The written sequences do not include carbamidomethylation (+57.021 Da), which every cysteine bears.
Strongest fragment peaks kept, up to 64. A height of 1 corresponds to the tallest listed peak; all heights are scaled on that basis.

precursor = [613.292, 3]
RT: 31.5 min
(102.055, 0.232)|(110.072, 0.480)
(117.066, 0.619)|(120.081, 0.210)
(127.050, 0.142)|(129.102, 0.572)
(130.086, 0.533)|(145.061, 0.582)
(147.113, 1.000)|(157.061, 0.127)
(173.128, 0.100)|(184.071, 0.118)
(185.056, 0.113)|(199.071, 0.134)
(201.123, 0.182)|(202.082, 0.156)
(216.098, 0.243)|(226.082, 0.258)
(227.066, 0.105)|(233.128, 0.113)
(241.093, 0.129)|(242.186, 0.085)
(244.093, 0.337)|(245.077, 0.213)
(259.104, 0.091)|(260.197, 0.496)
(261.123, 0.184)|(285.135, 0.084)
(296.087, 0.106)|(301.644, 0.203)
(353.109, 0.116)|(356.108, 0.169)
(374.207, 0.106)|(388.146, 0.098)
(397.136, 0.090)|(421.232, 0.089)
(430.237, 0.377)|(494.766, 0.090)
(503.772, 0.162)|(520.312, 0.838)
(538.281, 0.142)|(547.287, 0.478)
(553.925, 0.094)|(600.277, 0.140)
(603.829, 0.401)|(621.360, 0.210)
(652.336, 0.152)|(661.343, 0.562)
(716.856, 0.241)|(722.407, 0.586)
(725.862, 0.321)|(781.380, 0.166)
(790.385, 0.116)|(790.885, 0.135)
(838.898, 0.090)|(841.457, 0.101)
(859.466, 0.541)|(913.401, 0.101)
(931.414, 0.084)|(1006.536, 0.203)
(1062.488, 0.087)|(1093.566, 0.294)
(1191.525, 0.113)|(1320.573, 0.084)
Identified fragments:
  102.055 imm(E)
  110.072 imm(H)
  117.066 a2
  120.081 imm(F)
  127.050 b2-H2O
  129.102 y1-H2O
  130.086 y1-NH3
  145.061 b2
  147.113 y1
  173.128 internal LS-CO
  184.071 internal SN-H2O
  201.123 internal LS
  202.082 internal SN
  216.098 internal NE-CO
  226.082 internal NE-H2O
  227.066 internal ED-H2O
  233.128 internal PY-CO
  241.093 b3-H2O
  242.186 y2-H2O
  244.093 internal NE
  245.077 internal ED
  259.104 b3
  260.197 y2
  261.123 internal PY
  285.135 internal FH
  374.207 internal PYI
  388.146 b4
  421.232 y7-H2O++
  430.237 y7++
  494.766 y8-H2O++
  503.772 y8++
  520.312 y4
  538.281 y9-H2O++
  547.287 y9++
  603.829 y10++
  621.360 y5
  652.336 y11-H2O++
  661.343 y11++
  716.856 y12-H2O++
  722.407 y6
  725.862 y12++
  781.380 y13-H2O++
  790.385 y13++
  790.885 y13++ isotope
  838.898 y14-NH3++
  841.457 y7-H2O
  859.466 y7
  1006.536 y8
  1093.566 y9
Leading candidate: GSNEEDLSFHTTPYIK
How sure: 0.99
Mods: none | Elemental formula: C81H120N20O29 | Theoretical neutral mass: 1836.8530 Da | Measured neutral mass: 1836.854 Da | Stretches of unproven order: G1-S2, P13-Y14

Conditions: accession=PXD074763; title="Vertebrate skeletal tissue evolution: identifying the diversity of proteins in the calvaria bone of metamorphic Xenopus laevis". Origin (species): Xenopus laevis. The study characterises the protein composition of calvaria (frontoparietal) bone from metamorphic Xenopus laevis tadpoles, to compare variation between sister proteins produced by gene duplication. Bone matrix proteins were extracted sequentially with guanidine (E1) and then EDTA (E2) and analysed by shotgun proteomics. Digestion: trypsin. Note that the data were acquired on Q Exactive HF-X with HCD fragmentation.